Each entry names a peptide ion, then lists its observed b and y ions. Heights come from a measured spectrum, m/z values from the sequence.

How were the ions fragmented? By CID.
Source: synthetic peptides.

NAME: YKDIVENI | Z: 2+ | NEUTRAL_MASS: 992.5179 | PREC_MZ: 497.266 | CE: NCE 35
m/z | int | ion
--- | --- | ---
246.145 | 260 | y2
292.166 | 190 | b2
375.187 | 310 | y3
407.193 | 30 | b3
431.719 | 250 | b7 2+
474.256 | 999 | y4
520.277 | 350 | b4
587.340 | 20 | y5
619.345 | 629 | b5
702.367 | 170 | y6
748.388 | 460 | b6
830.462 | 30 | y7
862.430 | 320 | b7

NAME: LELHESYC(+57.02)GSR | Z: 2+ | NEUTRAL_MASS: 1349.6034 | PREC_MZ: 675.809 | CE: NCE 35
m/z | int | ion
--- | --- | ---
243.134 | 60 | b2
319.172 | 40 | y3
356.218 | 20 | b3
479.203 | 110 | y4
493.277 | 170 | b4
498.204 | 699 | y8 2+
554.746 | 999 | y9 2+
588.753 | 10 | b10 2+
619.267 | 110 | y10 2+
622.320 | 250 | b5
642.266 | 140 | y5
709.352 | 60 | b6
729.298 | 569 | y6
858.341 | 779 | y7
872.415 | 40 | b7
995.400 | 290 | y8
1032.446 | 30 | b8
1108.484 | 90 | y9
1176.499 | 10 | b10

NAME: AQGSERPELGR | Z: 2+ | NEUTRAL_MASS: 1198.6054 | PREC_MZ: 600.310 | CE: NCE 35
m/z | int | ion
--- | --- | ---
175.119 | 70 | y1
200.103 | 90 | b2
232.140 | 50 | y2
257.124 | 30 | b3
286.164 | 20 | y5 2+
315.154 | 20 | b6 2+
344.156 | 10 | b4
345.224 | 809 | y3
364.214 | 470 | y6 2+
428.201 | 70 | b8 2+
472.251 | 50 | y8 2+
473.199 | 30 | b5
474.267 | 40 | y4
484.743 | 20 | b9 2+
500.762 | 230 | y9 2+
564.791 | 100 | y10 2+
571.320 | 999 | y5
629.300 | 400 | b6
726.353 | 40 | b7
727.421 | 110 | y6
855.396 | 879 | b8
856.464 | 290 | y7
943.496 | 20 | y8
968.480 | 80 | b9
1000.517 | 40 | y9
1025.501 | 280 | b10